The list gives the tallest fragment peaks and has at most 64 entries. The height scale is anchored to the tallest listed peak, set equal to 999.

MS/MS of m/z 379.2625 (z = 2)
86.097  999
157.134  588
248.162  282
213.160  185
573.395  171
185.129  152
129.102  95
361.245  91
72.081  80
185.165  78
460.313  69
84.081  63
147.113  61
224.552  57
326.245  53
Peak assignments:
y1 +K 147.11
y2 +T 248.16
y3 +L 361.25
y4 +V 460.31
y5 +L 573.40
b2 +AL 185.13
y1-H2O 129.10
a2 157.13
int(LV-CO) 185.17
int(LV) 213.16
int(LLV) 326.25
immonium V 72.08
immonium K-NH3 84.08
immonium L/I 86.10
Putative peptide: ALLVLTK
Estimated confidence: confident
Mods: none
Elemental formula: C36H68N8O9
Intensity explained: 98%
Cleavages seen: 5 of 6
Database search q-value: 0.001
From protein: Cyclic di-AMP receptor B (darB, O31698)
Position in protein: 36-42
Termini: one end was not made by the enzyme

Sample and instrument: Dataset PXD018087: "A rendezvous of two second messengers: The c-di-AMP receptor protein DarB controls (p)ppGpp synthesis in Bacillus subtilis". The sample was prepared from Bacillus subtilis subsp. subtilis str. 168. Sample conditions: strain: 168; material: affinity pull-down eluate; extract: SDS-PAGE gel band, in-gel trypsin digest. The protease used was trypsin. Precursor fragmentation: HCD.